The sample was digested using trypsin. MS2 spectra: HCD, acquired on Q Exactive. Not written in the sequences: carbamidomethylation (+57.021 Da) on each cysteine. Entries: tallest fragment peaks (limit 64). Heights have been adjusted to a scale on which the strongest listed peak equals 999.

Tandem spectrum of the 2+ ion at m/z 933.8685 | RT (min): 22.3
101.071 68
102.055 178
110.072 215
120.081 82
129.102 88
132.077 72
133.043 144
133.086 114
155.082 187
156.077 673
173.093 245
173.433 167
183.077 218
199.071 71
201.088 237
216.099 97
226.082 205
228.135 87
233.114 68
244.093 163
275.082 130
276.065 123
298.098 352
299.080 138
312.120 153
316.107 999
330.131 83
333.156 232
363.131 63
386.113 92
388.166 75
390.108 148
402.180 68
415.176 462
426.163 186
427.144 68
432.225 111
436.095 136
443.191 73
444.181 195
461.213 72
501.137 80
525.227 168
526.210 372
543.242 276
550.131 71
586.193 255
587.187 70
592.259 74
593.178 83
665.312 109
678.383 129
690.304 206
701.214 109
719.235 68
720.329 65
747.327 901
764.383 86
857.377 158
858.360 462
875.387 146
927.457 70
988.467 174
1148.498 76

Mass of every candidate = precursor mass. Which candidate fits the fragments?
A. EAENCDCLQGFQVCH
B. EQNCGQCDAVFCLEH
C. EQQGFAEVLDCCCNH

EAENCDCLQGFQVCH, choice A. Matched b and y ions per candidate: 12 for A, 1 for B and 2 for C.

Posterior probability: 99%
Assigned peaks: 101.071 is imm(Q) | 102.055 is a1+ | 110.072 is imm(H) | 120.081 is imm(F) | 133.043 is imm(C(cam)) | 156.077 is y1+ | 173.093 is a2+ | 183.077 is b2-H2O+ | 201.088 is b2+ | 216.099 is int(EN-CO) | 226.082 is int(EN-H2O) | 228.135 is int(QV) | 244.093 is int(EN) | 275.082 is int(NC) | 276.065 is int(CD) | 298.098 is y2-H2O+ | 312.120 is b3-H2O+ | 316.107 is y2+ | 330.131 is b3+ | 333.156 is int(QGF) | 388.166 is int(QVC) | 390.108 is int(NCD) | 402.180 is int(CLQ) | 415.176 is y3+ | 426.163 is b4-H2O+ | 427.144 is b4-NH3+ | 432.225 is int(GFQV) | 436.095 is int(CDC) | 461.213 is int(QGFQ) | 525.227 is y4-H2O+ | 526.210 is y4-NH3+ | 543.242 is y4+ | 586.193 is b5-H2O+ | 690.304 is y5+ | 701.214 is b6-H2O+ | 719.235 is b6+ | 747.327 is y6+ | 858.360 is y7-NH3+ | 875.387 is y7+ | 988.467 is y8+ | 1148.498 is y9+